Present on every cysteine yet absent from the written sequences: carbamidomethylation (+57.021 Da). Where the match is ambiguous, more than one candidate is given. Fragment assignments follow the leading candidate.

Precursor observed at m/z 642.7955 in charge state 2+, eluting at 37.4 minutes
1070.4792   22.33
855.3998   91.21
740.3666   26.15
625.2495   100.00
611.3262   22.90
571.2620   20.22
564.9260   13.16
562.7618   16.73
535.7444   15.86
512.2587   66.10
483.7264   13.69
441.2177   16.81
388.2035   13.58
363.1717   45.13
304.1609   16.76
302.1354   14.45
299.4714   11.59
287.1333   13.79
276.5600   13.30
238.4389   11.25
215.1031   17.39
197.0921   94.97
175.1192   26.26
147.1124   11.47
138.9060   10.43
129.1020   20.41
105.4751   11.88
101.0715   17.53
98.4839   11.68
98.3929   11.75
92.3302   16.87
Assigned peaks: 175.12 is y1+ +R, 304.16 is y2+ +E, 441.22 is y3+ +H, 512.26 is y4+ +A, 611.33 is y5+ +V, 740.37 is y6+ +E, 855.40 is y7+ +D, 1070.48 is y9+ +SQ, 535.74 is y9++, 571.26 is y10++ +A, 215.10 is b2+ +[Acetyl]-TA, 302.14 is b3+ +S, 287.13 is y2-NH3+, 483.73 is y8-NH3++, 562.76 is y10-NH3++, 197.09 is b2-H2O+, 101.07 is Q immonium
Possible peptides:
1. [Acetyl]-TASQDEVAHER - secure
Theoretical neutral mass: 1283.5742 Da | Intensity explained: 63% | Backbone bonds with an ion: 10 of 10 | Source protein: C-type lectin domain family 2, member f (Clec2f, F5CSM8) | Neutral mass: 1283.576 Da

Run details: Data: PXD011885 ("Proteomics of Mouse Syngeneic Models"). The biological material was derived from Mus musculus. Experimental condition: strain: 4T1; tumor type: breast cancer; extract: membrane-enriched fraction. Proteins were digested with trypsin. The mass spectrometer used was Q Exactive, with HCD as the fragmentation method.